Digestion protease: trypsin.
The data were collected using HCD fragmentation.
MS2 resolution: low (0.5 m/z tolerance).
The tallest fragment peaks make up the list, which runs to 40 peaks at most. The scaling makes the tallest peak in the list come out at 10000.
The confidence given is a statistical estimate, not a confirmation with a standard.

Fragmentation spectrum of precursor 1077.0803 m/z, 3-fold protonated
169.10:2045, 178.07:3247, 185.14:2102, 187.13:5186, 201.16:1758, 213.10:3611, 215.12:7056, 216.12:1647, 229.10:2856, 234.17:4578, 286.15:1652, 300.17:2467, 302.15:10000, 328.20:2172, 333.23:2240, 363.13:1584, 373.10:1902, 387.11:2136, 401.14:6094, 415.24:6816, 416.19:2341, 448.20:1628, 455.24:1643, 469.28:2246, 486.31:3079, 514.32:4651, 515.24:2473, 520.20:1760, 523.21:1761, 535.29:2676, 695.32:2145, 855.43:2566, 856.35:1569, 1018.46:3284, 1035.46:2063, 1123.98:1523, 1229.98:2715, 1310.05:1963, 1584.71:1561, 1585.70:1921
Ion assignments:
187.13: a2
201.16: b4 2+
215.12: b2
234.17: y2
286.15: b3
333.23: y3
373.10: a4
401.14: b4
448.20: y4
486.31: a5
514.32: b5
535.29: y5
695.32: y6
855.43: y7
856.35: y7 isotope
1018.46: y8
Plausible peptides:
1) VDADLVC(cam)PDFC(cam)C(cam)GHC(cam)YNQYC(cam)C(cam)SDVSK (prob. 90%)
Monoisotopic mass: 3228.2174 Da
Precursor error: +0.5 ppm
Matched intensity: 45%
Backbone bonds with an ion: 11 of 25
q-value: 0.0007
Precursor neutral mass: 3228.219 Da
Order taken from the database: V1-D2, V6-Q18, S25-K26